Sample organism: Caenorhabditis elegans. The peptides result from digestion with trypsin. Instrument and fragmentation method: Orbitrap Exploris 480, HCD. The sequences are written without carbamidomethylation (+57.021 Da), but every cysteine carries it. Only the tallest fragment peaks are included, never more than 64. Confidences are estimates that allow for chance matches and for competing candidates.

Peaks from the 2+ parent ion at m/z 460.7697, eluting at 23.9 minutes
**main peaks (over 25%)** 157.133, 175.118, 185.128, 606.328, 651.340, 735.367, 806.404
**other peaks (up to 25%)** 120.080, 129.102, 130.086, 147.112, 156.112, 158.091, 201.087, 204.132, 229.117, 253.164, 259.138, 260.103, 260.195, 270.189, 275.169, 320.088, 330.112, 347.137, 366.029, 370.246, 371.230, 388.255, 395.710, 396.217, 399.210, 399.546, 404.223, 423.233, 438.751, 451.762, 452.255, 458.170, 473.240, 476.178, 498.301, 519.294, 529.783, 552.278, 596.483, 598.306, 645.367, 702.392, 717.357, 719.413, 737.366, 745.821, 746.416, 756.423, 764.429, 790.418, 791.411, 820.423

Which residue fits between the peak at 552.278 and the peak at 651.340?
Gap: 99.062 | Match: valine (V) | Residue mass: 99.068

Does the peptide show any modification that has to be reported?
No, none to report.

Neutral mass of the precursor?
Evaluating 2 × (m/z − 1.00728) gives 919.525 Da.

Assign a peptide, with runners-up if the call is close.
IRVEFTR [very high, 99%]

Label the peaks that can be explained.
120.080 is imm(F), 158.091 is y_1-NH3+, 175.118 is y_1+, 253.164 is b_2-NH3+, 259.138 is y_2-NH3+, 270.189 is b_2+, 395.710 is y_6-NH3++, 404.223 is y_6++, 423.233 is y_3+, 451.762 is prec-H2O++, 452.255 is prec-NH3++, 498.301 is b_4+, 552.278 is y_4+, 645.367 is b_5+, 651.340 is y_5+, 746.416 is b_6+, 790.418 is y_6-NH3+